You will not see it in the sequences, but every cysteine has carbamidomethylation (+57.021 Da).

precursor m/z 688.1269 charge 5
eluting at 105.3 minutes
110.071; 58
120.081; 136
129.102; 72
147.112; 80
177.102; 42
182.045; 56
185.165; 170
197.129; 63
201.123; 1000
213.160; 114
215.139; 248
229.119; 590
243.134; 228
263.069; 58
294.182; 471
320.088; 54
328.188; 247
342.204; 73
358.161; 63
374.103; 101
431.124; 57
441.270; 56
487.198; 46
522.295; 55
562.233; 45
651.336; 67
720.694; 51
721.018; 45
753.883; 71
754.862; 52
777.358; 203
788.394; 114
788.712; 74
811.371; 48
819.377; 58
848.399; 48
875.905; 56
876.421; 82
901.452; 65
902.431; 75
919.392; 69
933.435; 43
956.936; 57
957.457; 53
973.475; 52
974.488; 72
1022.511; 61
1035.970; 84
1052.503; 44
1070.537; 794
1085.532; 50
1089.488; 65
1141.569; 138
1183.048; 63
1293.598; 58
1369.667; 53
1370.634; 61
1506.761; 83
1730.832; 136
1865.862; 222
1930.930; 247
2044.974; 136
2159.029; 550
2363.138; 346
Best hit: DIVLELEDM[Oxidation]GFDIEASHHEVAPGQHEIDFK
Probability: 99%
Intensity explained: 75%
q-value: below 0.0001
Order not fixed by the main ion series: D1-I2, E5-M9, G10-F11, S16-H17, E19-V20, G23-Q24, I27-D28
Peaks accounted for: 201.123 a2, 1070.537 y9, 229.119 b2, 2159.029 y19, 294.182 y2, 2363.138 y21, 215.139 int(LE-CO), 1930.930 y17, 328.188 b3, 243.134 int(LE), 185.165 int(IV-CO), 1141.569 y10, 120.081 imm F, 1730.832 y15, 788.394 y6, 213.160 int(IV), 1506.761 y13, 147.112 y1, 342.204 int(VLE), 129.102 y1-H2O, 753.883 y13²⁺, 651.336 y5, 901.452 y16²⁺, 358.161 int(LED), 1022.511 y18²⁺, 263.069 int(DM[Oxidation]), 110.071 imm H, 956.936 b17-H2O²⁺, 441.270 b4, 522.295 y4, 957.457 y17-NH3²⁺, 1369.667 y12, 973.475 y8, 1052.503 y9-H2O

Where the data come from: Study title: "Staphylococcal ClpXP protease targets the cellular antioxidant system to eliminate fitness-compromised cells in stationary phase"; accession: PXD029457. The sample originates from Staphylococcus aureus. The protein sample was treated with trypsin for digestion. Acquisition was done on Orbitrap Fusion Lumos.